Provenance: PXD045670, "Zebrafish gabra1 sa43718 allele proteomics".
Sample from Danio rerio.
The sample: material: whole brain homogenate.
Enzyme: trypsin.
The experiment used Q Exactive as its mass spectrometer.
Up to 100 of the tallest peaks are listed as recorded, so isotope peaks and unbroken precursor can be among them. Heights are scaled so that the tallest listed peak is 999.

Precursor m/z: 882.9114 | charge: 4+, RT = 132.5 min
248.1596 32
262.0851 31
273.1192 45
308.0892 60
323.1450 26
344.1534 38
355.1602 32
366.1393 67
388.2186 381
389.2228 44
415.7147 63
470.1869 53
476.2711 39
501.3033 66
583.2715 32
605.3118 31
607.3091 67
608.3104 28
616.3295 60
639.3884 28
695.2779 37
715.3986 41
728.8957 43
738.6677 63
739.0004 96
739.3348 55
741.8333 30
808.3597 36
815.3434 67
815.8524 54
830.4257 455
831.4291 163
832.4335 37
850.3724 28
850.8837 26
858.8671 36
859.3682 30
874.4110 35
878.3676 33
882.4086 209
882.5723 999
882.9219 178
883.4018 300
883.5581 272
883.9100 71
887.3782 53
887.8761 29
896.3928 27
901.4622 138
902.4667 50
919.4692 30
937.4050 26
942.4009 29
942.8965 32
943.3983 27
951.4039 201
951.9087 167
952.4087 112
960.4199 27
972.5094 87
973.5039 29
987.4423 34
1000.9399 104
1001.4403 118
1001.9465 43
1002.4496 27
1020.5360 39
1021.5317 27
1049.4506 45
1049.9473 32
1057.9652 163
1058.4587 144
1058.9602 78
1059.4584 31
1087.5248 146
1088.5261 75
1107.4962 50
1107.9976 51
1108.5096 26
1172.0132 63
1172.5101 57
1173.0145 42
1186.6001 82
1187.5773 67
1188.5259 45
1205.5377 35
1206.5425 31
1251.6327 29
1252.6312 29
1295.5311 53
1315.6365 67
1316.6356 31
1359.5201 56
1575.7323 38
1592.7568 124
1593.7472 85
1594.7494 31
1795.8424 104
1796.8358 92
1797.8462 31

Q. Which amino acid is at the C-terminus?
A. Lysine (K)

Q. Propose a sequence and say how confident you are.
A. ANHQEDLSTSRDQM[+15.9949]SGQVNVEVDAAPQEDLTK (prob. 99%)

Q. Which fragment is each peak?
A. 248.1596 y_2, 273.1192 int. SGQ, 323.1450 b_3, 355.1602 int. PQE, 415.7147 y_7(2+), 470.1869 int. PQED, 476.2711 y_4, 583.2715 int. PQEDL, 605.3118 y_5, 695.2779 b_6, 738.6677 b_20(3+), 739.0004 b_20(3+) M+1, 739.3348 b_20(3+) M+2, 741.8333 b_13(2+), 808.3597 b_7, 815.3434 b_14(2+), 815.8524 b_14(2+) M+1, 830.4257 y_7, 831.4291 y_7 M+1, 832.4335 y_7 M+2, 858.8671 b_15(2+), 859.3682 b_15(2+) M+1, 878.3676 b_8-17, 887.3782 b_16(2+), 887.8761 b_16(2+) M+1, 901.4622 y_8, 902.4667 y_8 M+1, 942.4009 b_17-18(2+), 942.8965 b_17-18(2+) M+1, 943.3983 b_17-18(2+) M+2, 951.4039 b_17(2+), 951.9087 b_17(2+) M+1, 952.4087 b_17(2+) M+2, 972.5094 y_9, 1000.9399 b_18(2+), 1001.4403 b_18(2+) M+1, 1001.9465 b_18(2+) M+2, 1002.4496 b_18(2+) M+3, 1049.4506 b_19-17(2+), 1049.9473 b_19-17(2+) M+1, 1057.9652 b_19(2+), 1058.4587 b_19(2+) M+1, 1058.9602 b_19(2+) M+2, 1059.4584 b_19(2+) M+3, 1087.5248 y_10, 1088.5261 y_10 M+1, 1107.4962 b_20(2+), 1107.9976 b_20(2+) M+1, 1172.0132 b_21(2+), 1172.5101 b_21(2+) M+1, 1173.0145 b_21(2+) M+2, 1186.6001 y_11, 1315.6365 y_12, 1316.6356 y_12 M+1

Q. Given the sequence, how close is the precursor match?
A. Calculation gives m/z 882.9090, hence an error of +2.7 ppm.